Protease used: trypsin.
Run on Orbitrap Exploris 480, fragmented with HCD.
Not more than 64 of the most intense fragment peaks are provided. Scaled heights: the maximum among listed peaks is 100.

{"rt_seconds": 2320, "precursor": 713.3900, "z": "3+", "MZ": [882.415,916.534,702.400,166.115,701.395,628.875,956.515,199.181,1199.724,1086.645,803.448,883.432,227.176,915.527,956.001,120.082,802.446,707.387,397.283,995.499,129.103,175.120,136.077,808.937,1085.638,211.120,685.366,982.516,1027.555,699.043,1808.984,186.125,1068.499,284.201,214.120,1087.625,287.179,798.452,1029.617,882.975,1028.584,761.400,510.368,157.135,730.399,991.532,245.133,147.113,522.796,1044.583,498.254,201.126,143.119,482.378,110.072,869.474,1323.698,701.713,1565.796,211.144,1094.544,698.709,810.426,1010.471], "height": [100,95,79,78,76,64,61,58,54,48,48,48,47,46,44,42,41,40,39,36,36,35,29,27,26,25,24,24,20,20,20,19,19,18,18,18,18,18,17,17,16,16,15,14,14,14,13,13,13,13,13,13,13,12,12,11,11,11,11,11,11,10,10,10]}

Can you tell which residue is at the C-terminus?
The residue is arginine (R).

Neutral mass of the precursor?
2137.148 Da, the result of (m/z minus 1.00728) times 3.

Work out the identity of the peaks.
y1 at 175.120, y2^2 at 166.115, y4^2 at 287.179, y5 at 702.400, y9 at 1044.583, y9^2 at 522.796, y11^2 at 628.875, y15^2 at 808.937, y17^2 at 956.001, b8 at 882.415, b9 at 995.499, b9^2 at 498.254, b15 at 1565.796, b18^2 at 982.516, y5-17 at 685.366, y6-17 at 798.452, y9-17 at 1027.555, b2-17 at 211.120, prec-18^3 at 707.387, immonium F at 120.082

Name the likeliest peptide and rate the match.
ARFFSASDIVGTAIEIERR - confident, 99%
Probably co-isolated: LILGILTPSAGTIR [z=2] - b2 at 227.176, b4 at 397.283, b5 at 510.368, y7 at 701.395, y8 at 802.446, y9 at 915.527, y11 at 1085.638